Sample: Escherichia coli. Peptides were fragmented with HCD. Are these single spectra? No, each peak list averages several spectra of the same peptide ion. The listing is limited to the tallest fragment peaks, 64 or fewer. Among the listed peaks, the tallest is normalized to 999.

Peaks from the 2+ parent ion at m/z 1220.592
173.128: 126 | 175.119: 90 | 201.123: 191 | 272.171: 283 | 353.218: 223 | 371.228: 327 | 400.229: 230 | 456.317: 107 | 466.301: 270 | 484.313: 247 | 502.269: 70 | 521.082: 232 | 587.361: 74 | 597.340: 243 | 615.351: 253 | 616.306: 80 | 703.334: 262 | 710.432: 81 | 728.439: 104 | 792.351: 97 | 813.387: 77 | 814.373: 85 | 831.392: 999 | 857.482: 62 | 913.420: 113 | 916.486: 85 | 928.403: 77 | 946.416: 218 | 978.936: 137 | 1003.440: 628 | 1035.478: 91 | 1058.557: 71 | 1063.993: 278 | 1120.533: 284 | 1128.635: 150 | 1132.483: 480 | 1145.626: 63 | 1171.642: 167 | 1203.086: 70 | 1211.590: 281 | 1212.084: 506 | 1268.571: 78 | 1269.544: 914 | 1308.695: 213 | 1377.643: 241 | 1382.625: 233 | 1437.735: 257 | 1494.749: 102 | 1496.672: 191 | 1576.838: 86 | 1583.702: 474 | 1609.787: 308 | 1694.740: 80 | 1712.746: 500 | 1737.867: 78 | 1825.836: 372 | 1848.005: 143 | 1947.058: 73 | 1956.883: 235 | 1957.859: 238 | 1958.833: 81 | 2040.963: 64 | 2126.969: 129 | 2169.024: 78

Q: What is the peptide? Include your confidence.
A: SIIGLMIESNIHEGN(deam)QSSEQPR
Estimated confidence: 0.99
Other possibilities: none close

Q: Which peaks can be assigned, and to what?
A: 173.128 = a2; 175.119 = y1; 201.123 = b2; 272.171 = y2; 353.218 = b4-H2O; 371.228 = b4; 400.229 = y3; 456.317 = a5; 466.301 = b5-H2O; 484.313 = b5; 587.361 = a6; 597.340 = b6-H2O; 615.351 = b6; 616.306 = y5; 703.334 = y6; 710.432 = b7-H2O; 728.439 = b7; 792.351 = y14 2+; 813.387 = y7-H2O; 814.373 = y7-NH3; 831.392 = y7; 857.482 = b8; 913.420 = y16 2+; 928.403 = y8-H2O; 946.416 = y8; 978.936 = y17 2+; 1003.440 = y9; 1035.478 = y18 2+; 1058.557 = b10; 1063.993 = y19 2+; 1120.533 = y20 2+; 1132.483 = y10; 1171.642 = b11; 1211.590 = p-H2O 2+; 1212.084 = p-NH3 2+; 1269.544 = y11; 1308.695 = b12; 1382.625 = y12; 1437.735 = b13; 1494.749 = b14; 1496.672 = y13; 1583.702 = y14; 1609.787 = b15; 1694.740 = y15-H2O; 1712.746 = y15; 1737.867 = b16; 1825.836 = y16; 1956.883 = y17; 1957.859 = y17 13C; 1958.833 = y17 13C2; 2040.963 = b19; 2126.969 = y19; 2169.024 = b20

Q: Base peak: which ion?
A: Assignment for m/z 831.392: y7, i.e. the last 7 residues (QSSEQPR), charge 1+.

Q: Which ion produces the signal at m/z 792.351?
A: mz=792.351; ion=y14 2+; description=the last 14 residues (SNIHEGNQSSEQPR), charge 2+